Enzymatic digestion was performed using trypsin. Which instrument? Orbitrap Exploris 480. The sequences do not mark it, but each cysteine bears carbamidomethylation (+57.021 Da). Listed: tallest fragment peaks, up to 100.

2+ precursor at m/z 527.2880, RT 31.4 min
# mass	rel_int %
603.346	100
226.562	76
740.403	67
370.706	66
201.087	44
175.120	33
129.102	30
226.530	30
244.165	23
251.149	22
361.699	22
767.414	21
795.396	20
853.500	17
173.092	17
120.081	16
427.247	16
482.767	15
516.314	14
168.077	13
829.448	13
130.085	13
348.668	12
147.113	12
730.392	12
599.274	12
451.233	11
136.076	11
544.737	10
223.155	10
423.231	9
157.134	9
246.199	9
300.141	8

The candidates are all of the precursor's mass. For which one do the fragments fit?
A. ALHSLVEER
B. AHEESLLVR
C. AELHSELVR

It is C, AELHSELVR. The b and y ions that match come to 1 for A, 1 for B and 9 for C.

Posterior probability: 99%
Ions assigned:
  173.092 a2
  175.120 y1
  201.087 b2
  223.155 internal-LH-CO
  251.149 internal-LH
  361.699 y6-H2O^2
  370.706 y6^2
  427.247 y7^2
  451.233 b4
  482.767 y8-H2O^2
  516.314 y4
  603.346 y5
  740.403 y6
  853.500 y7